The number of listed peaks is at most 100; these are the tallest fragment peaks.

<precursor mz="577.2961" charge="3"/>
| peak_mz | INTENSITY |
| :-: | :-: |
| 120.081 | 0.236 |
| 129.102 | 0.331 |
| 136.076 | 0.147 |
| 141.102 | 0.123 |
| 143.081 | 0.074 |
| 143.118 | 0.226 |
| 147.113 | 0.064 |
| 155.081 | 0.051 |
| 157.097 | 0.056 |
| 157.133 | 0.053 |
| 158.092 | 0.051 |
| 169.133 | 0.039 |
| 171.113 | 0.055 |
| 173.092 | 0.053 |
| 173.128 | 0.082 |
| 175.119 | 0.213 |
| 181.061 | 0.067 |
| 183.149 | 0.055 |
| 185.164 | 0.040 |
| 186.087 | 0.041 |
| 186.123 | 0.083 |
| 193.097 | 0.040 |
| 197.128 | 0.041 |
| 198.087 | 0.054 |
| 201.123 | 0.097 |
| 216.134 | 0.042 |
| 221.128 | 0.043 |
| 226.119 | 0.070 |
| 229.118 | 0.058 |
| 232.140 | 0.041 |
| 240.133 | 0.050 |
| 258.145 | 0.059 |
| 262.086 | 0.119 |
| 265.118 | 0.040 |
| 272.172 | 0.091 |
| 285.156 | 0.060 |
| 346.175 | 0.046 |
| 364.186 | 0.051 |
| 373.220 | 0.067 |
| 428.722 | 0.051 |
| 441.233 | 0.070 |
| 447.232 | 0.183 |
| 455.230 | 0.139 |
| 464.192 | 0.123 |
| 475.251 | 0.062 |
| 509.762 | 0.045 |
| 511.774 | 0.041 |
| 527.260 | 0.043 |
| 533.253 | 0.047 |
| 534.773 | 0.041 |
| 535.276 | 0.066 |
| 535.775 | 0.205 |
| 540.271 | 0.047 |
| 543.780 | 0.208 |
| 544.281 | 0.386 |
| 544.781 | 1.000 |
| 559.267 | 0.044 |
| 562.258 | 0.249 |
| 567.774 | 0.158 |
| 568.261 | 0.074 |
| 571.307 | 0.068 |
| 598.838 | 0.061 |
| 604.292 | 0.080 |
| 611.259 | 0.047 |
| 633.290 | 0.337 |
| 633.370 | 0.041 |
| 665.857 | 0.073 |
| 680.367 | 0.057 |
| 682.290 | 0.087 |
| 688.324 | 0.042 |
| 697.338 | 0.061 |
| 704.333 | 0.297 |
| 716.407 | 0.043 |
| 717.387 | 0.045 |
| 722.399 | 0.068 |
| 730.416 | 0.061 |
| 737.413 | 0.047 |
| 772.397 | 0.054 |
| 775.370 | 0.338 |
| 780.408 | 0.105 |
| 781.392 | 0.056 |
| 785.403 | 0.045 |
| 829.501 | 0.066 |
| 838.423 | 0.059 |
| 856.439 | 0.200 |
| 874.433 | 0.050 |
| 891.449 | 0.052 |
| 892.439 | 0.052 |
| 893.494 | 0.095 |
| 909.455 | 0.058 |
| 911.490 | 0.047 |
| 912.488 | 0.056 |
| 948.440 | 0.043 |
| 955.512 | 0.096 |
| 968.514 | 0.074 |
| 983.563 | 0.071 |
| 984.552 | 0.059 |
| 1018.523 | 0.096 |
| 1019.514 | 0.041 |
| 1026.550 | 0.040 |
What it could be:
1. SKT(fo)PLTEAVAAADSQGR	doubtful
2. SKTPLT(fo)EAVAAADSQGR	doubtful
3. S(fo)KTPLTEAVAAADSQGR	doubtful
The doubt is over which residue is modified.
Assigned peaks (top candidate): 158.092 y_1-NH3, 173.092 b_3++, 175.119 y_1, 216.134 b_2, 232.140 y_2, 428.722 b_8++, 441.233 int. T(fo)PLT, 447.232 y_4, 562.258 y_5, 633.290 y_6, 704.333 y_7, 775.370 y_8, 785.403 b_7, 838.423 b_8-H2O, 856.439 b_8, 874.433 y_9, 955.512 b_9, 1026.550 b_10

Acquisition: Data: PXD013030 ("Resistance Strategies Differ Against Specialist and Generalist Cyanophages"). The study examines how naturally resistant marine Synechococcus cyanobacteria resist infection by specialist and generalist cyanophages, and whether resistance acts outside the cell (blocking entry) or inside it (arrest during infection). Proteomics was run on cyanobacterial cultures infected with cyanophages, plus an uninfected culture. Conditions of this sample: organism: Synechococcus; treatment: cyanophage infection. Peptides were generated by digestion with trypsin. Fragment spectra were generated by HCD and measured on Q Exactive.